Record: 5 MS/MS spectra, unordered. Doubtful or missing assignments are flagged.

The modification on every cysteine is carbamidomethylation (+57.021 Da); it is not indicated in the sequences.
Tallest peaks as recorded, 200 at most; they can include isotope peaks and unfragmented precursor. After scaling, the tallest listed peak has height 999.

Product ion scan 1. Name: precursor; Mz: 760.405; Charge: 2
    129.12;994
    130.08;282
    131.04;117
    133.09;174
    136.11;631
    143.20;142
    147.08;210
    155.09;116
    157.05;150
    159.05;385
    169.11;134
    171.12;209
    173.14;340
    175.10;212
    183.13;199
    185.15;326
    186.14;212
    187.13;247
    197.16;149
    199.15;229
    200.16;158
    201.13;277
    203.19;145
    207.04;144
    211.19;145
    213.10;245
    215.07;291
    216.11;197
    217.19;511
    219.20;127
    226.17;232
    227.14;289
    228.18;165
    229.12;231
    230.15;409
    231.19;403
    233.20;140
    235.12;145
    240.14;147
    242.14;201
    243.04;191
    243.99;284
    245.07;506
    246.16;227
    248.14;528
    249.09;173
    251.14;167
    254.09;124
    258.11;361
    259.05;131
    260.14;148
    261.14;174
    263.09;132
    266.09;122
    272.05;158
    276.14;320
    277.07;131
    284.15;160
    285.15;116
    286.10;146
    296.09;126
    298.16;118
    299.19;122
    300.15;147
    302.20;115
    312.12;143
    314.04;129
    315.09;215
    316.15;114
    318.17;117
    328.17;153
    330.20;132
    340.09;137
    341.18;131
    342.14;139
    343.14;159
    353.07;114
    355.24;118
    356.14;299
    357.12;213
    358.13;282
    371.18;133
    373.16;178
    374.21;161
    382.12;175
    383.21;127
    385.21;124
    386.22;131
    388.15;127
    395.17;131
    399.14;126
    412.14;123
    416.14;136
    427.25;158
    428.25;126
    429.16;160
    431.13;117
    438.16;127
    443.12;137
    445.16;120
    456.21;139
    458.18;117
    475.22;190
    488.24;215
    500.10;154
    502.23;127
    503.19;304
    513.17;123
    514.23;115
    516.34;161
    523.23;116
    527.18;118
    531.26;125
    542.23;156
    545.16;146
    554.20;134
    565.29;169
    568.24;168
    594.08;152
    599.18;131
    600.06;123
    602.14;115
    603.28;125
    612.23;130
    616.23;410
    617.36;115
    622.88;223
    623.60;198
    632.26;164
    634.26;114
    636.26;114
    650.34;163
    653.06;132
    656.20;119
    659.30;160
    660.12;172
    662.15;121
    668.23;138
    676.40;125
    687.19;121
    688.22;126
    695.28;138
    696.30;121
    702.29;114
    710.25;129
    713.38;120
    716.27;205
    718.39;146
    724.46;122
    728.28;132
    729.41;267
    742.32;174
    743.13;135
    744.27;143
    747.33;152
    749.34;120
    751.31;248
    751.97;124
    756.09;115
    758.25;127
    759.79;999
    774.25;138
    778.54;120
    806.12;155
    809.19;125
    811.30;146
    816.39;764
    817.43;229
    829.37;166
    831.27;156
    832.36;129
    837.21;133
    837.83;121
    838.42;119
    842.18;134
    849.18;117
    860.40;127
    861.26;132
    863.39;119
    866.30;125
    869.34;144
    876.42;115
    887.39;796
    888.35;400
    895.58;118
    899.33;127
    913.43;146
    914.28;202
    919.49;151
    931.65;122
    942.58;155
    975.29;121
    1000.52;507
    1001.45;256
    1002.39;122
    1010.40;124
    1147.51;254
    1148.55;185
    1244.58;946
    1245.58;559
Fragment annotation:
374.21: y3 +QGR[Methyl]
488.24: y4 +N
616.23: y5 +Q
729.41: y6 +I
816.39: y7 +S
887.39: y8 +A
1000.52: y9 +L
1147.51: y10 +F
1244.58: y11 +P
276.14: b2 +QF
373.16: b3 +P
171.12: y1-H2O
258.11: b2-H2O
502.23: b4-H2O
503.19: b4-NH3
248.14: a2
356.14: b3-NH3 or y3-H2O
751.31: precursor-H2O^2
617.36: y5+i
817.43: y7+i
888.35: y8+i
1001.45: y9+i
1148.55: y10+i
1245.58: y11+i
Likeliest peptide: QFPFLASIQNQGR[Methyl]
Assignment confidence: moderate
Could also be: none found

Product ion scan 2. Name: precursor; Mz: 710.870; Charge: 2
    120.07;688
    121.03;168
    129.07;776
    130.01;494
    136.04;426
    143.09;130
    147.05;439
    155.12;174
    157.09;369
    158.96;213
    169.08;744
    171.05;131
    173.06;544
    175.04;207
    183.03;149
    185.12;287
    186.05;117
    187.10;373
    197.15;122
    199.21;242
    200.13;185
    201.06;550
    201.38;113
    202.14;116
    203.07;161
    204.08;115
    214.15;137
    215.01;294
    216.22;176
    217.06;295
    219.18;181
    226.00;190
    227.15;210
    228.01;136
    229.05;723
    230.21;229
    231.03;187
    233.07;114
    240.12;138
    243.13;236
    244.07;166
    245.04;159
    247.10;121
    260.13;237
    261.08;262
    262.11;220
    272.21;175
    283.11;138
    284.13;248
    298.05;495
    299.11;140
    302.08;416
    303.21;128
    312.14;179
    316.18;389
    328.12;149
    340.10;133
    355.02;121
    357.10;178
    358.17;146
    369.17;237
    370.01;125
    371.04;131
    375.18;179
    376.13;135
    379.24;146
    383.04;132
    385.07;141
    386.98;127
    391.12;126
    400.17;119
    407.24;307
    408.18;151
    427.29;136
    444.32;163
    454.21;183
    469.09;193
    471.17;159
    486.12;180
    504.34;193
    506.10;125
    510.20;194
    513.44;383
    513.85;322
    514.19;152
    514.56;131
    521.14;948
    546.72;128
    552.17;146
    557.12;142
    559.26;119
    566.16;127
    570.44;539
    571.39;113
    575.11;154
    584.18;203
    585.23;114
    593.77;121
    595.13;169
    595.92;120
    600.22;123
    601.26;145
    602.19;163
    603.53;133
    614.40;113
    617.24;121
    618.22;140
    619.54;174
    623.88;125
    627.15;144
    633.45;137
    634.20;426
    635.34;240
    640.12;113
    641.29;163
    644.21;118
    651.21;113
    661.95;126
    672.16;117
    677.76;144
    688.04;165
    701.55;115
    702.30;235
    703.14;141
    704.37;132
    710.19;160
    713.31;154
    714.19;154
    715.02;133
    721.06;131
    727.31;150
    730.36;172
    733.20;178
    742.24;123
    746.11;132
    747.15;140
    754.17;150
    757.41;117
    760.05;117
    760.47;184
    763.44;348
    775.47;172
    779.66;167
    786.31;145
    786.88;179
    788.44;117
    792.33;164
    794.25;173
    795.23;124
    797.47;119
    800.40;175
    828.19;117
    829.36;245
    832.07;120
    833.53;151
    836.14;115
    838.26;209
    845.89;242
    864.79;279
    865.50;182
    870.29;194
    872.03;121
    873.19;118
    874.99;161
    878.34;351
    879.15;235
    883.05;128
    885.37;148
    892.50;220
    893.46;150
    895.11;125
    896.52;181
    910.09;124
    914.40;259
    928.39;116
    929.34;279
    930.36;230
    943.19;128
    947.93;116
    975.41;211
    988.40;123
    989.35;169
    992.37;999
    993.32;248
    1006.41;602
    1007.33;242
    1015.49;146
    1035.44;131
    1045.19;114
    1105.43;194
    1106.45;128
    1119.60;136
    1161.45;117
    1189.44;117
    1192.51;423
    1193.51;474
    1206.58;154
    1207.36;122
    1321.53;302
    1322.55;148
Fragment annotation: none
Likeliest peptide: no confident match

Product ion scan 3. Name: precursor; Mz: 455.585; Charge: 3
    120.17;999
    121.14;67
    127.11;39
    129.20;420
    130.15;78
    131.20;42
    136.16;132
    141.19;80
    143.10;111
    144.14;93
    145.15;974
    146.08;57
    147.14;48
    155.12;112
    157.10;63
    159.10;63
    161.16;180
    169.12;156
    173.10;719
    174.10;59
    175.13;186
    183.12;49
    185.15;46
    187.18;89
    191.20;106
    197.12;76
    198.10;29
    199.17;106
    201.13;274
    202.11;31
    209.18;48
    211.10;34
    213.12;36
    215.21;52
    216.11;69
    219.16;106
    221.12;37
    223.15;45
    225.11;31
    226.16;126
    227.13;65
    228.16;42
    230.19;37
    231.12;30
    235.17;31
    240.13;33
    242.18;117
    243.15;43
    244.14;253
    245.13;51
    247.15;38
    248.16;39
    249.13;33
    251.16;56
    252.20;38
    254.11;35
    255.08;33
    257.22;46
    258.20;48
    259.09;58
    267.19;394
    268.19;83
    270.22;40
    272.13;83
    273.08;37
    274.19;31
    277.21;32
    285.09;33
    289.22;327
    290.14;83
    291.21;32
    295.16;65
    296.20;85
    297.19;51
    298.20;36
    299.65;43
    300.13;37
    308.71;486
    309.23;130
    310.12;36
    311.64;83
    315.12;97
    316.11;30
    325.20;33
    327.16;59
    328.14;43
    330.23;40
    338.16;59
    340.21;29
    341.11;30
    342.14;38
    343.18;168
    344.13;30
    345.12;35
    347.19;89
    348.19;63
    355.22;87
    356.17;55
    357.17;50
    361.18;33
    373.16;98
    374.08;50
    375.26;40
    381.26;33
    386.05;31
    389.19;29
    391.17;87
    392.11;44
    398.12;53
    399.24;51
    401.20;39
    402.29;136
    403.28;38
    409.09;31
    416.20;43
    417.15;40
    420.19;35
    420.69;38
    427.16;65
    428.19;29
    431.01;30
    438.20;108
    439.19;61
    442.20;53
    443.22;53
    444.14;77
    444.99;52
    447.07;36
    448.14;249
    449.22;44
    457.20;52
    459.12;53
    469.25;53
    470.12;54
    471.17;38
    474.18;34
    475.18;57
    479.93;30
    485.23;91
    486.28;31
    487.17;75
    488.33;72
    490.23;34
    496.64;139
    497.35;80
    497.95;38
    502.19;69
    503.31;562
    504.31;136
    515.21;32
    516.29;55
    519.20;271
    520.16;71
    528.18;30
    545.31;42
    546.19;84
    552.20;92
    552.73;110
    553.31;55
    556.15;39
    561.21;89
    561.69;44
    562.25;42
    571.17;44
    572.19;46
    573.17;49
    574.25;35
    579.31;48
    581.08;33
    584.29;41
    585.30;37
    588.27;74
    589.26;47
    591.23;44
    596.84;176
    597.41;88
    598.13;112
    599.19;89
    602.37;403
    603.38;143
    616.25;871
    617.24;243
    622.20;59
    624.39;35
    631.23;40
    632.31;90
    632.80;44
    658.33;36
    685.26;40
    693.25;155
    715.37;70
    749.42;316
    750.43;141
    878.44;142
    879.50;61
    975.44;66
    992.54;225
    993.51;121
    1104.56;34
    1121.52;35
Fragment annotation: none
Likeliest peptide: unidentified

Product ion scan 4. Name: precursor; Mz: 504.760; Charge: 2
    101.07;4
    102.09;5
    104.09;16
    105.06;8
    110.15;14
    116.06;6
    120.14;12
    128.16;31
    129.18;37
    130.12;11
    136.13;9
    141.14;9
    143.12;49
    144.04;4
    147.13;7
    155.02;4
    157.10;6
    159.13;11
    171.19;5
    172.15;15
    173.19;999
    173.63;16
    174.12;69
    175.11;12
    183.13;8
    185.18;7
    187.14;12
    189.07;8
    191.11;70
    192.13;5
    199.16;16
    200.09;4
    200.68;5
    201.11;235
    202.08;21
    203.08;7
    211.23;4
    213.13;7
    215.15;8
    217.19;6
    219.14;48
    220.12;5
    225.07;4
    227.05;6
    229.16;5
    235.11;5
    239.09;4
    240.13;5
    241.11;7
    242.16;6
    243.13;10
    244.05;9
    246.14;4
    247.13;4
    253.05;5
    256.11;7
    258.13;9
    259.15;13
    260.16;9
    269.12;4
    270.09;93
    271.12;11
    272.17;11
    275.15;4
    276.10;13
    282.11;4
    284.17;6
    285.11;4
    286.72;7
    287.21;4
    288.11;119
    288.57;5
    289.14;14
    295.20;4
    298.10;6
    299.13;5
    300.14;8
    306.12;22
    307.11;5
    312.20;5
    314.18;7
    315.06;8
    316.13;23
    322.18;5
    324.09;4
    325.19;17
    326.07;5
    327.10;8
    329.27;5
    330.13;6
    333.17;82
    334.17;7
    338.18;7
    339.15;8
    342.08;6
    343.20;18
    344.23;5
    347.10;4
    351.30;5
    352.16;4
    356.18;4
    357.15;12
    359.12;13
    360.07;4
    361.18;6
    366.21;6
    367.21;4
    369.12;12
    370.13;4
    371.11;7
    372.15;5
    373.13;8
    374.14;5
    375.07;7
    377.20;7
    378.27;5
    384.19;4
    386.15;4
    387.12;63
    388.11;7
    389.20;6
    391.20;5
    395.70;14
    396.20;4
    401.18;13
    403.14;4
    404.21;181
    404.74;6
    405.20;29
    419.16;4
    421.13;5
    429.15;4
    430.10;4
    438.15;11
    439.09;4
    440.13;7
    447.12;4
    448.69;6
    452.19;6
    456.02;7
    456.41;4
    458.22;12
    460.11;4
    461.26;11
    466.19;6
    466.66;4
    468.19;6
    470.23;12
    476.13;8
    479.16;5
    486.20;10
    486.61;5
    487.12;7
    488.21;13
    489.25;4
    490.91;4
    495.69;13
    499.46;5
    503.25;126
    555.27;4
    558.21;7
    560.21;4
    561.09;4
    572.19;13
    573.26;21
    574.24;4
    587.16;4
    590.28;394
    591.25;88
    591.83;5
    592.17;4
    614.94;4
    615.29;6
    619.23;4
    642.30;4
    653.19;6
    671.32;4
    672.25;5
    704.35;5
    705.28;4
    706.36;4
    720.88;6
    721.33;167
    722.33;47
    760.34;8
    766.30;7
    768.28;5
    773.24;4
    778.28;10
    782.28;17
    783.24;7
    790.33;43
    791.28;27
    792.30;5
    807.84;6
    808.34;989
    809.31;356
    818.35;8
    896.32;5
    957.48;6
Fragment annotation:
333.17: y3 +GSR[Methyl]
404.21: y4 +A
590.28: y6 +SV
721.33: y7 +M
808.34: y8 +S
201.11: b2 +SI
288.11: b3 +S
316.13: y3-NH3
387.12: y4-NH3
573.26: y6-NH3
790.33: y8-H2O
270.09: b3-H2O
173.19: a2
388.11: y4-NH3+i
574.24: y6-NH3+i
591.25: y6+i
722.33: y7+i
809.31: y8+i
Likeliest peptide: SISMSVAGSR[Methyl]
Assignment confidence: high
Could also be: none found
Calculated mass: 1007.5070 Da
Taxon: Homo sapiens

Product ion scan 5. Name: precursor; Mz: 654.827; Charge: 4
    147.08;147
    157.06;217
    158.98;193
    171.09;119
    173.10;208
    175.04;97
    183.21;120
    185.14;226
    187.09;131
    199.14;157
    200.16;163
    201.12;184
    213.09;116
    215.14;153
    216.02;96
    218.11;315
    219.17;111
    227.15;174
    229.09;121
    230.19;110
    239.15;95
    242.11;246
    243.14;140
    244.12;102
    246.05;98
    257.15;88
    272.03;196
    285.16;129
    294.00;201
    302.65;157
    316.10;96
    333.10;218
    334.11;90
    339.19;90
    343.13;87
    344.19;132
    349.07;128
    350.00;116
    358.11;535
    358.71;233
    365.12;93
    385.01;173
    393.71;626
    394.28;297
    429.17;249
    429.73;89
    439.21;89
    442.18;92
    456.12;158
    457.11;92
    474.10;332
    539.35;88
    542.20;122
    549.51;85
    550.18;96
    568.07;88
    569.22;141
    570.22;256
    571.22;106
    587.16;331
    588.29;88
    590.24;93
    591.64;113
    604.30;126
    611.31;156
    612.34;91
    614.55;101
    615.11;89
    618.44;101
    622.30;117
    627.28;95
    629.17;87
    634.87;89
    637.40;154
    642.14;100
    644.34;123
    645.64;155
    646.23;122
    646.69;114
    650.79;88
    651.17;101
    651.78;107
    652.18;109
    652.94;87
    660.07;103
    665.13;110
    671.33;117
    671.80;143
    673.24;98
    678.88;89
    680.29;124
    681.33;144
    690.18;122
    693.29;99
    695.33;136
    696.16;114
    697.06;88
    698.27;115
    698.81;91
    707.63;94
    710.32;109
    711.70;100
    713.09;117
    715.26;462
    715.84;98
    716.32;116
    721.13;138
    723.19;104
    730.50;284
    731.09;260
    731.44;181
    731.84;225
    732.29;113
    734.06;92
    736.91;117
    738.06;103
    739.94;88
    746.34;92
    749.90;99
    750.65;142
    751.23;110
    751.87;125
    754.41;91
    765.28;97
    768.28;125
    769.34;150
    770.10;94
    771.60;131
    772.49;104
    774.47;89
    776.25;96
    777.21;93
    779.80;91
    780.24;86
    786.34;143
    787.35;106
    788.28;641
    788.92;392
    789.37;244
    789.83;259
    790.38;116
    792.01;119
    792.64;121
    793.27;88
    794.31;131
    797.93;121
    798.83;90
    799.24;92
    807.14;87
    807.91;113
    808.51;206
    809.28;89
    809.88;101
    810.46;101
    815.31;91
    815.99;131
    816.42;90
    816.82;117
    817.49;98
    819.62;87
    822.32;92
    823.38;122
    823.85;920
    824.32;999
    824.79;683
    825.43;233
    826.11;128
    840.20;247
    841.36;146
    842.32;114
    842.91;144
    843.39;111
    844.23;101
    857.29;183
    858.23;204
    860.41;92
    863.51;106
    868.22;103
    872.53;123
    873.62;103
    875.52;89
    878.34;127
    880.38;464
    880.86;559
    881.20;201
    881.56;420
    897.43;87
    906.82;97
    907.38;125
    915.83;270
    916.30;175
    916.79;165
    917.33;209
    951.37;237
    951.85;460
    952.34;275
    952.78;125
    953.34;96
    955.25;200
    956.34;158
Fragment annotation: none
Likeliest peptide: no peptide assigned

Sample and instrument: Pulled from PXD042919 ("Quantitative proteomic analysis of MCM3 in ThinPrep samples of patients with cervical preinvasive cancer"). The material is from Homo sapiens. Digest: trypsin. The fragment scans are low resolution (about ±0.5 m/z).